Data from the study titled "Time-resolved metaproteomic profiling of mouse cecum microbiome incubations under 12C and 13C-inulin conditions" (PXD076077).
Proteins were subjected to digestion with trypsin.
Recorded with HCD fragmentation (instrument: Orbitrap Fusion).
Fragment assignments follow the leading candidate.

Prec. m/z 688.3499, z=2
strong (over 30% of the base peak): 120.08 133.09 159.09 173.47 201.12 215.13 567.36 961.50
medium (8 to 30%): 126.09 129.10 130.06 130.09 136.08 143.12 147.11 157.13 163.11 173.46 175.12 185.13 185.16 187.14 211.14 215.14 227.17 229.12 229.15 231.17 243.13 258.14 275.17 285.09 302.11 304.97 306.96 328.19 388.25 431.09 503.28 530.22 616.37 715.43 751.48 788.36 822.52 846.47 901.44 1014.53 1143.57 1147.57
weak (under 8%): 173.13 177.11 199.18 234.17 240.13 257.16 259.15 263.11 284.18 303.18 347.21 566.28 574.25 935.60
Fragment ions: 147.11 is y1 +K; 275.17 is y2 +Q; 388.25 is y3 +L; 503.28 is y4 +D; 616.37 is y5 +L; 715.43 is y6 +V; 846.47 is y7 +M; 961.50 is y8 +N[Deamidated]; 1147.57 is y9 +W; 229.12 is b2 +DL; 530.22 is b4 +WN[Deamidated]; 129.10 is y1-H2O; 130.09 is y1-NH3; 257.16 is y2-H2O; 258.14 is y2-NH3; 201.12 is a2; 328.19 is internal VLD; 159.09 is immonium W
Putative IDs:
* DLWN[Deamidated]MVLDLQK, 99%
Monoisotopic mass: 1374.6853 Da | Error: -0.1 ppm | Share of listed intensity explained: 39% | Bonds covered: 9 of 10 | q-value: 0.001 | Precursor neutral mass: 1374.685 Da | Residues whose order the peaks leave open: D1-L2